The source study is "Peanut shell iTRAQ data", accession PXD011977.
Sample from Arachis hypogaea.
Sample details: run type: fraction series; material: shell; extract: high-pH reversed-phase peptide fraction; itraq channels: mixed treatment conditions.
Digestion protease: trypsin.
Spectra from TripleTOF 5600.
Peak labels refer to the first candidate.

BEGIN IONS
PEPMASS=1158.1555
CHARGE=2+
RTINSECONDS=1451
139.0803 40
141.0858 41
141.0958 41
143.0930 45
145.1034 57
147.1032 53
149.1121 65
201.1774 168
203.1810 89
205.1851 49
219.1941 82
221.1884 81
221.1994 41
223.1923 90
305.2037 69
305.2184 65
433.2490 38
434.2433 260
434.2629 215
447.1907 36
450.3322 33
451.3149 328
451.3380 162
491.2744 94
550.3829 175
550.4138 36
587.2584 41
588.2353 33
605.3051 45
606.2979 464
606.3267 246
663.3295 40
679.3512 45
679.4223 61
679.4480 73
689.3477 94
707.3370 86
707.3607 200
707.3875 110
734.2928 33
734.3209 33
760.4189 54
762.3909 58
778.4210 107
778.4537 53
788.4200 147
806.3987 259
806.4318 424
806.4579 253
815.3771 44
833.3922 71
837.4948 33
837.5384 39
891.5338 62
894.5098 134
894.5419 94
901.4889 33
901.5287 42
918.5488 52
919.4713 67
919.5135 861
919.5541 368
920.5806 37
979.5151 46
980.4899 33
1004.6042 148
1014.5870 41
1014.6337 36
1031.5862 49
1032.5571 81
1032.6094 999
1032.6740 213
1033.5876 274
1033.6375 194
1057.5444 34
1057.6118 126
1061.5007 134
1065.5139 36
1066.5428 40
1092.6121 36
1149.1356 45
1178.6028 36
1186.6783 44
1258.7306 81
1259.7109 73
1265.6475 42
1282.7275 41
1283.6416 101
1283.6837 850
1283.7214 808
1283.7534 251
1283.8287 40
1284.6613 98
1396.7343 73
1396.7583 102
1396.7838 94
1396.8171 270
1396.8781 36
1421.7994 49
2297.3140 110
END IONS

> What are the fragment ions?
451.3149	y1
550.3829	y2
679.4223	y3
837.4948	y5
894.5098	y6
1283.6837	y9
1396.7583	y10
434.2629	b1
491.2744	b2
606.2979	b3
707.3607	b4
806.4318	b5
919.5135	b6
1265.6475	y9-H2O
689.3477	b4-H2O
788.4200	b5-H2O
901.4889	b6-H2O
1014.5870	b7-H2O
679.3512	a4
778.4210	a5
1149.1356	precursor-H2O 2+

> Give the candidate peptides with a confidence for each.
[iTRAQ8plex]-EGDTVLLPEYGGTEVK[iTRAQ8plex] 99%